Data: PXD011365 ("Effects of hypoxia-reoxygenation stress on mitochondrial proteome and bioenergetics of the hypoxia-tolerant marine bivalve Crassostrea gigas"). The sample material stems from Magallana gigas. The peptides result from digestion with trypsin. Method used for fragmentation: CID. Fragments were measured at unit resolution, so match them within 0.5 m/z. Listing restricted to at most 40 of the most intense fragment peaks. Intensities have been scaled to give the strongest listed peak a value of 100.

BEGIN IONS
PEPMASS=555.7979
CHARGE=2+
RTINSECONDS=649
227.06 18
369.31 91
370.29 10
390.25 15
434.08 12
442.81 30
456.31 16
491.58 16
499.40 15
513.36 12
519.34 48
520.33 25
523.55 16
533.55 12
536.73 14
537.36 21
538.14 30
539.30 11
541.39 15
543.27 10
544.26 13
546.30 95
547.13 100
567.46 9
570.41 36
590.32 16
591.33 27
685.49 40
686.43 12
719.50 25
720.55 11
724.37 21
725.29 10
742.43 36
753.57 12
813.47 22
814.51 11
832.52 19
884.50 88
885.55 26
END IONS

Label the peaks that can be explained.
369.31 y3
456.31 y4
513.36 y5
570.41 y6
685.49 y7
813.47 y8
884.50 y9
442.81 y9++
499.40 y10++
541.39 b5
742.43 b8
724.37 b8-H2O
547.13 prec-H2O++
370.29 y3 isotope
686.43 y7 isotope
725.29 b8-H2O isotope
814.51 y8 isotope
885.55 y9 isotope

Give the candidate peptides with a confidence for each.
1. ILAQDGGSPPR [very strong, 99%]

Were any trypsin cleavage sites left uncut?
None.

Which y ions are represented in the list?
y3, y4, y5, y6, y7, y8, y9 and y10.

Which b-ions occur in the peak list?
b5 and b8.

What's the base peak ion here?
Identity of m/z 547.13: prec-H2O++ - the whole peptide after loss of water.